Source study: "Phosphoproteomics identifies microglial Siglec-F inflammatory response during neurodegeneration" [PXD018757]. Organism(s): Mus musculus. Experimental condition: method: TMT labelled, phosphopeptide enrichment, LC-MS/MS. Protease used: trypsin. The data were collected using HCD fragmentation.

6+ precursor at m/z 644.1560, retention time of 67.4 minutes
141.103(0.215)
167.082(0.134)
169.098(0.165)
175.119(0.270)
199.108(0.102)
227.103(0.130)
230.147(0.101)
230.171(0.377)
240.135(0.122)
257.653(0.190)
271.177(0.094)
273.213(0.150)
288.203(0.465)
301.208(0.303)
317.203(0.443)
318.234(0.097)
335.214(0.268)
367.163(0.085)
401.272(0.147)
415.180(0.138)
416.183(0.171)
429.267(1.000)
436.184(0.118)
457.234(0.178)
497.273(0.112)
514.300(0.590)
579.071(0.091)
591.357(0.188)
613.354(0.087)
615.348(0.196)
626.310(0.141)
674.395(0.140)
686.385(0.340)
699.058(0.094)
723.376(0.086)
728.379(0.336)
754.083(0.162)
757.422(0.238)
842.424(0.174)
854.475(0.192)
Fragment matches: int(AP-28) at 141.10; int(AP) at 169.10; y1 at 175.12; int(TP) at 199.11; int(PE) at 227.10; tag ion at 230.17; int(PAA) at 240.14; y4^2+ at 257.65; y2-17 at 271.18; a1 at 273.21; y2 at 288.20; b1 at 301.21; int(PPDG) at 367.16; a2 at 401.27; b2 at 429.27; y4-17 at 497.27; y4 at 514.30; b4 at 613.35; y5 at 615.35; y6 at 686.39; b5 at 728.38; y7 at 757.42; b6 at 842.42; y8 at 854.48
Best match: [TMT6plex]-AQPSDNAPEK[TMT6plex]GNK[TMT6plex]S[Phospho]PSPPPDGS[Phospho]PAATPEIR (prob. 40%); else [TMT6plex]-AQPSDNAPEK[TMT6plex]GNK[TMT6plex]SPS[Phospho]PPPDGS[Phospho]PAATPEIR (prob. 35%); else [TMT6plex]-AQPSDNAPEK[TMT6plex]GNK[TMT6plex]S[Phospho]PS[Phospho]PPPDGSPAATPEIR (prob. 15%)
The peaks do not settle the modification site.
From protein: Myc box-dependent-interacting protein 1 (Bin1, O08539); Protein positions: 283-312